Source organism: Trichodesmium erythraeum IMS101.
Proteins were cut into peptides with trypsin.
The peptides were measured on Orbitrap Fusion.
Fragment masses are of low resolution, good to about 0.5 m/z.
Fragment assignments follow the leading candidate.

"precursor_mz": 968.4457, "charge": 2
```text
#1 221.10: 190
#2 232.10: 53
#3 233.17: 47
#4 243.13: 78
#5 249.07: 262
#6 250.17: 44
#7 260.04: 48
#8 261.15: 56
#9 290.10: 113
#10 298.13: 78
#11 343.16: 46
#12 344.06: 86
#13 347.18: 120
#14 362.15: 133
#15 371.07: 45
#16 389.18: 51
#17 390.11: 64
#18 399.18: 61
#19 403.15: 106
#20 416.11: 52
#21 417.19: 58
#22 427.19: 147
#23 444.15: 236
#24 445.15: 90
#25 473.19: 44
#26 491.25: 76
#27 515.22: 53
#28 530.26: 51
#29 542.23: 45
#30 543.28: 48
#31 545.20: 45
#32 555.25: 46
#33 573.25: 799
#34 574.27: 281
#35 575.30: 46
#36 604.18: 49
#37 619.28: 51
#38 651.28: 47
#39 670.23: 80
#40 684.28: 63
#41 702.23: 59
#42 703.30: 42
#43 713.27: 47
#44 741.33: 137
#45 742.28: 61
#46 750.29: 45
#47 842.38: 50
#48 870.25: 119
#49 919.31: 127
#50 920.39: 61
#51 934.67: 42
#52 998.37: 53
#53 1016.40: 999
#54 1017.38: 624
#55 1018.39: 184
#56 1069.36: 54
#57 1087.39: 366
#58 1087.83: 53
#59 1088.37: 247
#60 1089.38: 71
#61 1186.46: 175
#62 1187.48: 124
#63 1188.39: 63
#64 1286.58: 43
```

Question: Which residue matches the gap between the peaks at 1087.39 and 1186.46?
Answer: The difference is 99.07, which corresponds to valine (V), residue mass 99.07.

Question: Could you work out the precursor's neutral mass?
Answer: 1934.877 Da, calculated as (m/z − 1.00728) × 2.

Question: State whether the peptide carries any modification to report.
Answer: Yes. To report: carbamidomethylation on C5 and carbamidomethylation on C11.

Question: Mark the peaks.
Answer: y_3 (347.18) | y_5 (573.25) | y_6 (702.23) | y_8 (919.31) | y_9 (1016.40) | y_10 (1087.39) | y_11 (1186.46) | b_2 (249.07) | b_3 (362.15) | b_4 (491.25) | b_5 (651.28) | b_6 (750.29) | b_8 (920.39) | y_5-H2O (555.25) | y_6-H2O (684.28) | y_9-H2O (998.37) | y_10-H2O (1069.36) | b_3-H2O (344.06) | b_4-H2O (473.19) | a_2 (221.10) | y_5 iso1 (574.27) | y_11 iso1 (1187.48)

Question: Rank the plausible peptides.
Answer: TFLEC(cam)VVAPGC(cam)EPEAEK (prob. 99%)

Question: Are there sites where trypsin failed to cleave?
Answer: Missed cleavages: none.